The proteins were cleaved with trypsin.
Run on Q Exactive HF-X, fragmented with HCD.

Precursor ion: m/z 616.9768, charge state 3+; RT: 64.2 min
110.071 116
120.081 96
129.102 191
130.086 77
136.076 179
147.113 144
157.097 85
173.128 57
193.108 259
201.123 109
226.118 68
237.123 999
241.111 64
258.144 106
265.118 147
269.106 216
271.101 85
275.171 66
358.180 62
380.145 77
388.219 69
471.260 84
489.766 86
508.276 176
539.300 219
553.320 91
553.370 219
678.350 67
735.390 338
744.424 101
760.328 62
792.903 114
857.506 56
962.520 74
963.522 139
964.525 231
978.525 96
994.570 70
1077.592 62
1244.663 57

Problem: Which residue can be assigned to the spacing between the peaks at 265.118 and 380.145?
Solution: Spacing 115.027 -> aspartate (D), residue mass 115.027.

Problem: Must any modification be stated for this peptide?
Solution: No modifications to list.

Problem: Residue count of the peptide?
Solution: Peptide length = 15 residues.

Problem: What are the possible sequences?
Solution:
* TYDPQSYHIVQEIQK (almost certain, 99%)

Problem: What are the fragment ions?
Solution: immonium H = 110.07, y1-H2O = 129.10, y1-NH3 = 130.09, immonium Y = 136.08, y1 = 147.11, internal PQ = 226.12, a2 = 237.12, y2-NH3 = 258.14, b2 = 265.12, y2 = 275.17, b3 = 380.15, y11-NH3++ = 678.35, y12++ = 735.39, y6 = 744.42, y13++ = 792.90, y7 = 857.51, y8 = 994.57, y10 = 1244.66

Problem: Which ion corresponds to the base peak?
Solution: The peak at m/z 237.123 is assigned to a2, which represents the first 2 residues (TY), charge 1+, minus CO.

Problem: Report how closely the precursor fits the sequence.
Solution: The computed m/z is 616.9757; the error is therefore +1.7 ppm.

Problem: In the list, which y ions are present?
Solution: y1, y2, y6, y7, y8, y10, y12 and y13.